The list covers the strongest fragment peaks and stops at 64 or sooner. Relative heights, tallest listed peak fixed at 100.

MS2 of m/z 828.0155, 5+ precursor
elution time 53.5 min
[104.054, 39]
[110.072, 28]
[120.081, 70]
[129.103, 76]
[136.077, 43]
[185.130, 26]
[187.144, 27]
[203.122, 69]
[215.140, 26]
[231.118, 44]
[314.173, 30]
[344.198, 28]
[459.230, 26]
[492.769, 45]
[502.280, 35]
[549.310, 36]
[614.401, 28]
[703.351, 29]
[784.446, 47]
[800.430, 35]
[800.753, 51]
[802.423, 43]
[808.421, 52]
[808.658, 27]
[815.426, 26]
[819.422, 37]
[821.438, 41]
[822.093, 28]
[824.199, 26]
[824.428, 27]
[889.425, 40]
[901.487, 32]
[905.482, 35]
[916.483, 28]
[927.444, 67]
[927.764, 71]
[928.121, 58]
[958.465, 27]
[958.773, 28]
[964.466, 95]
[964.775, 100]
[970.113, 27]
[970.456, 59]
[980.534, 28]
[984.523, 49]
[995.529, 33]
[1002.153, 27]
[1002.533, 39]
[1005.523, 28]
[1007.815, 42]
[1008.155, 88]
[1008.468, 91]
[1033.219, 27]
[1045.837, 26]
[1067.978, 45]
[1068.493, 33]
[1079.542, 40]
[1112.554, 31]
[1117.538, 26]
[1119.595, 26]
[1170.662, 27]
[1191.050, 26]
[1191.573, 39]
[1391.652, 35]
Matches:
1) MVVEPFVVTILQNGDIFVHDYEESEENEKMPKKEI: good
Modifications: none; Calculated monoisotopic mass: 4135.0170 Da; Matched intensity: 39%; Precursor neutral mass: 4135.041 Da; Order not shown by the fragments: M1-V2, V3-E4, P5-F6, G14-I16, H19-M30, P31-I35
Assigned peaks:
  104.054 imm(M)
  110.072 imm(H)
  120.081 imm(F)
  136.077 imm(Y)
  203.122 a2
  231.118 b2
  344.198 internal PFV
  459.230 b4
  614.401 y5
  703.351 b6
  802.423 b7
  824.428 parent-H2O^5
  889.425 y22^3
  901.487 b8
  927.444 y23^3
  970.113 y24^3
  970.456 y24^3 M+1
  984.523 b9-H2O
  1002.533 b9
  1007.815 y25^3
  1008.155 y25^3 M+1
  1067.978 y17^2
  1117.538 y18^2
  1191.050 y19^2

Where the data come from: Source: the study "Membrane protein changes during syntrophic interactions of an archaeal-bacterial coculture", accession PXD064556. Species in the dataset: Nitratidesulfovibrio vulgaris str. Hildenborough and Methanococcus maripaludis S2. Sample details: material: whole cells; medium: CCMA medium, anaerobic, 37 °C; time: stationary phase. The proteins had been digested by trypsin. Recorded with HCD fragmentation (instrument: Orbitrap Exploris 480).